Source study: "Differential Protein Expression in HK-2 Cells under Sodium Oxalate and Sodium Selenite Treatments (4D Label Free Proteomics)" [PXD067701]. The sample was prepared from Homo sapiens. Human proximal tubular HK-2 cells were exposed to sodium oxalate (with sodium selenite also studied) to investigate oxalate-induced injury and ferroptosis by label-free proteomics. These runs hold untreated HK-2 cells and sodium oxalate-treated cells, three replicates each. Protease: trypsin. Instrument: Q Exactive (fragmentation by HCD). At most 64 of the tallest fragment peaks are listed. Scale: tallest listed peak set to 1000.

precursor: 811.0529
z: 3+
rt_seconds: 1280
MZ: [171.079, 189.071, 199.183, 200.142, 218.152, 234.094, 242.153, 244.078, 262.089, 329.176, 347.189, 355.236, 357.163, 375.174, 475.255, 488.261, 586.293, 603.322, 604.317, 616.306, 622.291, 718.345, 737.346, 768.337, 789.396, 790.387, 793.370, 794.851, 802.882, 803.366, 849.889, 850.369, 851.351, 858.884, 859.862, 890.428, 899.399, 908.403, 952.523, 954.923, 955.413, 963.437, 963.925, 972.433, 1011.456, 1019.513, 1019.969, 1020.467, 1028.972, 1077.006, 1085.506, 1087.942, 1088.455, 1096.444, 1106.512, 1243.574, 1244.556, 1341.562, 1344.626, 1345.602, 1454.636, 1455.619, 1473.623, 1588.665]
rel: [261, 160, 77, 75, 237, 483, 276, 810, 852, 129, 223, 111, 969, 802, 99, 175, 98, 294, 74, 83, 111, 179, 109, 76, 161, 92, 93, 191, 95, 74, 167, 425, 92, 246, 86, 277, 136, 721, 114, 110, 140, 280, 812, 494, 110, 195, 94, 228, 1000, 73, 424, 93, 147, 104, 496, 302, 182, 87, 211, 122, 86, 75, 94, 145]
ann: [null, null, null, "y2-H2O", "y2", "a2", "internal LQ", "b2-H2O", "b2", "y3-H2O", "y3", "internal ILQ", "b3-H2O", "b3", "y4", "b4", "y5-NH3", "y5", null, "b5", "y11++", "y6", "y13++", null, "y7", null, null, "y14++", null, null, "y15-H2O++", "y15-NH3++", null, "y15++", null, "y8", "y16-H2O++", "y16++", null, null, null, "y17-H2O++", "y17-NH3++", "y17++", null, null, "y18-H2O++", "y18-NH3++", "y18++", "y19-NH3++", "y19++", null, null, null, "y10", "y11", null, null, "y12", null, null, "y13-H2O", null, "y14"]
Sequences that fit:
1. C(cam)TILQVQDETHSETADQQEAK (0.99)
Modified residues: carbamidomethylation on C1; Theoretical neutral mass: 2430.0969 Da; Precursor mass error: +16.4 ppm; Bond coverage: 17 of 20; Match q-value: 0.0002; Protein's organism: Homo sapiens; Termini: one end was not made by the enzyme